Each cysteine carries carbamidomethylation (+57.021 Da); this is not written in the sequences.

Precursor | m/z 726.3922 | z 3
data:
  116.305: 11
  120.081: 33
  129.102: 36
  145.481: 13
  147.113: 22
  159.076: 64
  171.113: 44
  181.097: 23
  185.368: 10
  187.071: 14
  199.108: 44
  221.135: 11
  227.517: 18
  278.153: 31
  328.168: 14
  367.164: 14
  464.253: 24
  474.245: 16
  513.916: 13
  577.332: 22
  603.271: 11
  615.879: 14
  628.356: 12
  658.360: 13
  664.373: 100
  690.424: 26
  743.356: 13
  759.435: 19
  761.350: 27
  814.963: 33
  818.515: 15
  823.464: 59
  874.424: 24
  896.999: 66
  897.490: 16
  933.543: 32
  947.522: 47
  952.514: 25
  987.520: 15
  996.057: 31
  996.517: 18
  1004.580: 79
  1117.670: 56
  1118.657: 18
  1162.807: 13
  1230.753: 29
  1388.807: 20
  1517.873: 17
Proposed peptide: DAPTFQESALIADKLLSVMK (almost certain, 99%)
Mods: none; Chemical formula: C97H161N23O31S; Explained intensity: 67%; From protein: ATP synthase subunit gamma, mitochondrial (ATP3, P38077); Location: 169-188; Species: Saccharomyces cerevisiae
Matched peaks:
| m/z | ion |
|---|---|
| 120.081 | F immonium |
| 129.102 | y1-H2O |
| 147.113 | y1 |
| 159.076 | a2 |
| 171.113 | internal PT-CO |
| 181.097 | internal PT-H2O |
| 187.071 | b2 |
| 199.108 | internal PT |
| 278.153 | y2 |
| 367.164 | b4-H2O |
| 464.253 | y4 |
| 577.332 | y5 |
| 615.879 | y11²⁺ |
| 690.424 | y6 |
| 759.435 | y14²⁺ |
| 818.515 | y7 |
| 823.464 | y15²⁺ |
| 896.999 | y16²⁺ |
| 933.543 | y8 |
| 947.522 | y17²⁺ |
| 996.057 | y18²⁺ |
| 1004.580 | y9 |
| 1117.670 | y10 |
| 1230.753 | y11 |
| 1388.807 | y13 |
| 1517.873 | y14 |

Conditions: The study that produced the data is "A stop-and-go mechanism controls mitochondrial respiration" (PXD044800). The sample originates from Saccharomyces cerevisiae. Sample details: material: mitochondria. Digest: trypsin. Data acquired on Orbitrap Exploris 480.